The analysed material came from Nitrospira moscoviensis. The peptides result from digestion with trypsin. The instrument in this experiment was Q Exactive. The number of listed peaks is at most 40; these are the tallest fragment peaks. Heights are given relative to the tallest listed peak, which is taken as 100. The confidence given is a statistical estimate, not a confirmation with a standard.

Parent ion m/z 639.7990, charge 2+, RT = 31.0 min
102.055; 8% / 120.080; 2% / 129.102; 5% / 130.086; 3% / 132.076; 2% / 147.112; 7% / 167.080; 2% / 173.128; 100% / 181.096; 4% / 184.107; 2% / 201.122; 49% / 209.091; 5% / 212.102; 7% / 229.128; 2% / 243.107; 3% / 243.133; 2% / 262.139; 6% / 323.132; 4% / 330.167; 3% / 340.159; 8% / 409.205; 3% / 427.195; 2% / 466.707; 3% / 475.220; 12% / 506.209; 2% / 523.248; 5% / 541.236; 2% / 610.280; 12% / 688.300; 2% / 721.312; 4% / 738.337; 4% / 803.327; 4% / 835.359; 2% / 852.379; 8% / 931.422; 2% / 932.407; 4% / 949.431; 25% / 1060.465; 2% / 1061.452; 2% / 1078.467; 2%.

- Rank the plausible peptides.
  - SLEPNQSNFDK (99%)

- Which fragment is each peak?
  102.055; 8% imm. E / 120.080; 2% imm. F / 129.102; 5% y(1)-H2O / 130.086; 3% y(1)-NH3 / 132.076; 2% ? / 147.112; 7% y(1) / 167.080; 2% ? / 173.128; 100% a(2) / 181.096; 4% ? / 184.107; 2% internal-PN-CO / 201.122; 49% b(2) / 209.091; 5% ? / 212.102; 7% internal-PN / 229.128; 2% ? / 243.107; 3% internal-NQ / 243.133; 2% internal-LE / 262.139; 6% y(2) / 323.132; 4% ? / 330.167; 3% b(3) / 340.159; 8% internal-PNQ / 409.205; 3% y(3) / 427.195; 2% ? / 466.707; 3% y(8)-NH3^2 / 475.220; 12% y(8)^2 / 506.209; 2% ? / 523.248; 5% y(4) / 541.236; 2% internal-PNQSN / 610.280; 12% y(5) / 688.300; 2% internal-PNQSNF / 721.312; 4% y(6)-NH3 / 738.337; 4% y(6) / 803.327; 4% ? / 835.359; 2% y(7)-NH3 / 852.379; 8% y(7) / 931.422; 2% y(8)-H2O / 932.407; 4% y(8)-NH3 / 949.431; 25% y(8) / 1060.465; 2% y(9)-H2O / 1061.452; 2% y(9)-NH3 / 1078.467; 2% y(9).

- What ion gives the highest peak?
  m/z 173.128 is due to a(2), that is, the first 2 residues (SL), charge 1+, minus CO.

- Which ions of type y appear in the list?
  y1, y2, y3, y4, y5, y6, y7, y8 and y9.